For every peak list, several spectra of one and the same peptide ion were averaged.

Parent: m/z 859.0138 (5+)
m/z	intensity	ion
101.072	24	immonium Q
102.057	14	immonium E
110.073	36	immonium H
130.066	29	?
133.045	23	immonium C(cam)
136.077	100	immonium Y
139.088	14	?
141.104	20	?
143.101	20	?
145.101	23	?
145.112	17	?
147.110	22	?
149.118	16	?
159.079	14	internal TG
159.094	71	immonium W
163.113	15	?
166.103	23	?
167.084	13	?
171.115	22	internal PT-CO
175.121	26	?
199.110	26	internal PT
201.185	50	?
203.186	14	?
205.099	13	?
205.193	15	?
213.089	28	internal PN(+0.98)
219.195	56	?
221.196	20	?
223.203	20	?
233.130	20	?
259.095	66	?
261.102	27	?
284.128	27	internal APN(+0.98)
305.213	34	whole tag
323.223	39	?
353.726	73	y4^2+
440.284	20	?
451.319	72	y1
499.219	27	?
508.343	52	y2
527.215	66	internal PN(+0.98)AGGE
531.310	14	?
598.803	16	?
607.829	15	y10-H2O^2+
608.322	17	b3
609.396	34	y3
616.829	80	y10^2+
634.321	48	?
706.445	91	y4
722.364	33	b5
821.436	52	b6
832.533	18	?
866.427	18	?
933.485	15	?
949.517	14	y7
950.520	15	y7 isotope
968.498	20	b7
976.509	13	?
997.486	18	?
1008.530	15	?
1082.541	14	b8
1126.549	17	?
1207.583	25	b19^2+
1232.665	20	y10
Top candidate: (+304.21)-SSEGGVFNNAAQVWNHTFYWN(+0.98)C(+57.02)LAPN(+0.98)AGGEPTGK(+304.21)
Confidence: low, 45%
Lower-ranked matches: (+304.21)-SSEGGVFNNAAQVWN(+0.98)HTFYWNC(+57.02)LAPN(+0.98)AGGEPTGK(+304.21), low, 40%
The doubt is over which residue is modified.
Protein: Superoxide dismutase [Fe] (sodB, P0AGD3) | Location: 59-92

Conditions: Origin (species): Escherichia coli. Method used for fragmentation: HCD.